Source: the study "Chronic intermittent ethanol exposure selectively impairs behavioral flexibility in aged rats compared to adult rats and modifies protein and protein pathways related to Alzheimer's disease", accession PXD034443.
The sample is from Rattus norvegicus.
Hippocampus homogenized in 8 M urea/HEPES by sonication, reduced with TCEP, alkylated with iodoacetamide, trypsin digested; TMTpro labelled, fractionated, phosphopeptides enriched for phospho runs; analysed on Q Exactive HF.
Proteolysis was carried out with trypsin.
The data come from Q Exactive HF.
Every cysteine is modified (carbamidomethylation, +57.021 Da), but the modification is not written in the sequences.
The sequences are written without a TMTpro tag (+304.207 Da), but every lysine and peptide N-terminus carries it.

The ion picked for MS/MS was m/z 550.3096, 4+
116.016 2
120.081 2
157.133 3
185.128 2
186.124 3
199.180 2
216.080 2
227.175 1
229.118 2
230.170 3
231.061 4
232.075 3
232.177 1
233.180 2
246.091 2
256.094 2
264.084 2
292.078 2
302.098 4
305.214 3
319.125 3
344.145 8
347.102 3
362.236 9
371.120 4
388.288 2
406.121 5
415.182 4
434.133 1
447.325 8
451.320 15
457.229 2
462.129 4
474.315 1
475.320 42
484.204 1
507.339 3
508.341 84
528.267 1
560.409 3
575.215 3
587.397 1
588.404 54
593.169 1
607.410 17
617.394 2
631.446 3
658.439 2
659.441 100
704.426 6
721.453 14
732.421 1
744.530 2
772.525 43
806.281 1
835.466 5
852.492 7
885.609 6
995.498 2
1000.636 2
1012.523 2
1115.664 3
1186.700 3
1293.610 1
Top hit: GIIAILDDACMNVGK
Confidence in the match: very high
Molecular formula: C83[13C]14H166N20[15N]4O28S2; Calculated monoisotopic mass: 2197.2096 Da; Mass error: -0.1 ppm; Explained intensity: 91%; Organism: Rattus norvegicus; Observed mass: 2197.209 Da; Stretches of unproven order: none
Fragment assignments: 659.441: b4, 508.341: y2, 588.404: b3, 772.525: b5, 475.320: b2, 607.410: y3, 451.320: y1, 721.453: y4, 362.236: b1, 447.325: a2, 344.145: internal-LDD, 852.492: y5, 704.426: y4-NH3, 885.609: b6, 406.121: internal-CMN, 835.466: y5-NH3, 302.098: internal-DDA, 462.129: internal-DDAC, 231.061: internal-DD, 415.182: internal-LDDA, 305.214: whole tag, 347.102: internal-DAC, 232.075: internal-AC, 157.133: internal-IA-CO, 560.409: a3, 1186.700: b9, 1115.664: b8, 631.446: a4, 1012.523: y6, 995.498: y6-NH3, 292.078: internal-CM, 246.091: internal-MN, 744.530: a5, 229.118: internal-LD, 1000.636: b7, 199.180: internal-II-CO, 264.084: internal-CM-CO, 185.128: internal-IA, 457.229: internal-ILDD, 227.175: internal-II